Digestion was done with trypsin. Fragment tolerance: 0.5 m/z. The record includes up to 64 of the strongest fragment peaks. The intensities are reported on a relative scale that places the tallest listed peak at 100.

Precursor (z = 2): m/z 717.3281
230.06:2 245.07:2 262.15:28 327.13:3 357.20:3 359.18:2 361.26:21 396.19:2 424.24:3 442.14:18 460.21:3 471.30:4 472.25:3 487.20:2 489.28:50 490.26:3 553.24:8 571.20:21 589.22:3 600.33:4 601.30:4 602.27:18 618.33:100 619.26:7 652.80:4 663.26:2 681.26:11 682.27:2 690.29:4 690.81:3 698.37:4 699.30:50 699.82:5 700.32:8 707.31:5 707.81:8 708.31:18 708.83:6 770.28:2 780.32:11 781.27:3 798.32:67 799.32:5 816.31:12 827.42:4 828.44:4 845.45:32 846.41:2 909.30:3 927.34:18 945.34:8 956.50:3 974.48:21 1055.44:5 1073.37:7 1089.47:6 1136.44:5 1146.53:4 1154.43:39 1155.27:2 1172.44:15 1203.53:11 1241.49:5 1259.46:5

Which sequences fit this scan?
ETGGDEQVEQVSR [secure, 99%]

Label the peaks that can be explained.
y5 (618.33), b8-H2O (798.32), y4 (489.28), b7-H2O (699.30), b11-H2O (1154.43), y7 (845.45), y2 (262.15), y8 (974.48), y3 (361.26), b6-H2O (571.20), parent-H2O^2 (708.31), b5-H2O (442.14), y11^2 (602.27), b9-H2O (927.34), b11 (1172.44), b8 (816.31), y11 (1203.53), b9 (945.34), b10 (1073.37), y5 iso1 (619.26), y9 (1089.47), b12-H2O (1241.49), b10-H2O (1055.44), b12 (1259.46), y5-NH3 (601.30), y5-H2O (600.33), y10 (1146.53), y12^2 (652.80), y7-NH3 (828.44), y7-H2O (827.42), y4-H2O (471.30), b6 (589.22), y4 iso1 (490.26), y8-H2O (956.50), b4-H2O (327.13), b5 (460.21), y7 iso1 (846.41), y2-NH3 (245.07), b11-H2O iso1 (1155.27)

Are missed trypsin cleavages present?
No.

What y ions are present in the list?
y2, y3, y4, y5, y7, y8, y9, y10, y11 and y12.

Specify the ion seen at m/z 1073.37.
The ion b10 gives the peak at m/z 1073.37; it corresponds to the first 10 residues (ETGGDEQVEQ), charge 1+.

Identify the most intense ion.
m/z 618.33 is identified as y5, representing the last 5 residues (EQVSR), charge 1+.